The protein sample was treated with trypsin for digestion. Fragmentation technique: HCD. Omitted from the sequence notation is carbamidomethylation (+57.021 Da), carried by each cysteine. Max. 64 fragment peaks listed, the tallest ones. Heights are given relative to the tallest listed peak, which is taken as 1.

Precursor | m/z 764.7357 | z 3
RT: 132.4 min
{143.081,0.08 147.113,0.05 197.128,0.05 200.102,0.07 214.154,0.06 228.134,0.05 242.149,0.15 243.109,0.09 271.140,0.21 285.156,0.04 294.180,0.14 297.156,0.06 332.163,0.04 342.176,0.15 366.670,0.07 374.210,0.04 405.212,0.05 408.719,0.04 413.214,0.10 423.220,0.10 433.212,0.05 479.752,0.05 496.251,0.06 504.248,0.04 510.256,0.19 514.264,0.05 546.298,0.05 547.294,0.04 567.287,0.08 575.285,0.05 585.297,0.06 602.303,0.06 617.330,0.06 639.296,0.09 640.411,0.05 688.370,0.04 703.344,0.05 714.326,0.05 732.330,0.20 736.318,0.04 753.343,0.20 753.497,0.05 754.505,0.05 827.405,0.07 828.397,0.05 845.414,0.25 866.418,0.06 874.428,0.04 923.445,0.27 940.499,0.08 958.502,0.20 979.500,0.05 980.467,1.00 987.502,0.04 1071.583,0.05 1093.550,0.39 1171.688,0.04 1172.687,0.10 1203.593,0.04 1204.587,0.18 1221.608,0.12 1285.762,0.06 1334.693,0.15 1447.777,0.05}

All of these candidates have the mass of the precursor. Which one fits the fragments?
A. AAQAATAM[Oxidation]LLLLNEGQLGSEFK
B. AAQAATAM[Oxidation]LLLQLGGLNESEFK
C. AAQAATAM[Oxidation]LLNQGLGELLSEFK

B, AAQAATAM[Oxidation]LLLQLGGLNESEFK. For the b and y ions, the match counts are 19 for A, 24 for B and 16 for C.

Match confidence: 0.99
Peak annotations: b2 (143.081); y1 (147.113); AQ internal (200.102); LQ-28 internal (214.154); LN internal (228.134); LQ internal (242.149); b3 (271.140); GLN internal (285.156); y2 (294.180); AM[Oxidation]L internal (332.163); b4 (342.176); M[Oxidation]LL internal (374.210); y3-18 (405.212); b5 (413.214); y3 (423.220); TAM[Oxidation]L internal (433.212); b6-18 (496.251); y4 (510.256); b6 (514.264); b7-18 (567.287); b7 (585.297); y11-18^2+ (602.303); y5 (639.296); b8-18 (714.326); b8 (732.330); y6-17 (736.318); y6 (753.343); b9-18 (827.405); b9-17 (828.397); b9 (845.414); y7 (866.418); y8 (923.445); y17^2+ (940.499); b10 (958.502); y9 (980.467); b11 (1071.583); y10 (1093.550); y11-18 (1203.593); y11-17 (1204.587); y11 (1221.608); y12 (1334.693); y13 (1447.777)